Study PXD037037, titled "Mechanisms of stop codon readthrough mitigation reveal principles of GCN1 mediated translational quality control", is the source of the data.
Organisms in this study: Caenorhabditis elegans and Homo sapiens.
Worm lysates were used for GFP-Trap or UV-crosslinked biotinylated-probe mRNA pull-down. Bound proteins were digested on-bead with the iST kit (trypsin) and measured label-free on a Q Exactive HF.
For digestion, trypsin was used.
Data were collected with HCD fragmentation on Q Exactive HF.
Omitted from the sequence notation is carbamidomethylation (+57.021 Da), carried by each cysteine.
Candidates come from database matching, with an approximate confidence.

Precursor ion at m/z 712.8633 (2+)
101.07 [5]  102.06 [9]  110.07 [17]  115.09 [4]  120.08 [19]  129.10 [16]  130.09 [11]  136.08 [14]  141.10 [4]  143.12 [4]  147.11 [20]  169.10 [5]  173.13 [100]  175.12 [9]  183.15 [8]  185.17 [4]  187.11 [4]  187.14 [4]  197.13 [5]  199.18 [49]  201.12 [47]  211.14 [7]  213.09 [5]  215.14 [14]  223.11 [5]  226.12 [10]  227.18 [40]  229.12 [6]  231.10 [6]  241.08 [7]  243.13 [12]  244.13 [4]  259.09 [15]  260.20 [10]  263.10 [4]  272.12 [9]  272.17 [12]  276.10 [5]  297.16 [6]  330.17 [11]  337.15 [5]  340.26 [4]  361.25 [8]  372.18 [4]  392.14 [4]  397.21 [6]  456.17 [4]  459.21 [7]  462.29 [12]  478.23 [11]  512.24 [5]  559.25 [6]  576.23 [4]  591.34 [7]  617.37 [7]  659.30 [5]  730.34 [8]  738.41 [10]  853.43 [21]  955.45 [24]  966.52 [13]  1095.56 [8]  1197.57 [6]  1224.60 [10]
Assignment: SLEEIDFETTLK
Estimated confidence: 99%
PTMs: none | Elemental formula: C63H101N13O24 | Monoisotopic mass: 1423.7082 Da | Precursor mass error: +2.7 ppm | Cleavages seen: 10 of 11 | From protein: NLE domain-containing protein (gldi-1, Q9TYV3) | Protein positions: 69-80 | Taxon: Caenorhabditis elegans | Neutral mass: 1423.712 Da
What each peak is: [(102.06, "imm E"), (120.08, "imm F"), (129.10, "y1-H2O"), (130.09, "y1-NH3"), (147.11, "y1"), (173.13, "a2"), (187.14, "internal TL-CO"), (197.13, "internal TL-H2O"), (201.12, "b2"), (213.09, "internal ET-H2O"), (215.14, "internal TL"), (229.12, "internal ID"), (231.10, "internal ET"), (241.08, "internal EE-H2O"), (243.13, "internal LE"), (259.09, "internal EE"), (260.20, "y2"), (263.10, "internal DF"), (330.17, "b3"), (361.25, "y3"), (372.18, "internal LEE"), (392.14, "internal DFE"), (459.21, "b4"), (462.29, "y4"), (591.34, "y5"), (738.41, "y6"), (853.43, "y7"), (966.52, "y8"), (1095.56, "y9"), (1224.60, "y10")]
Probable co-eluting peptide: LIIEPQAFDSYK (2+), giving b2 227.18, b3 340.26, y3 397.21, y4 512.24, y5 659.30, y6 730.34, y8 955.45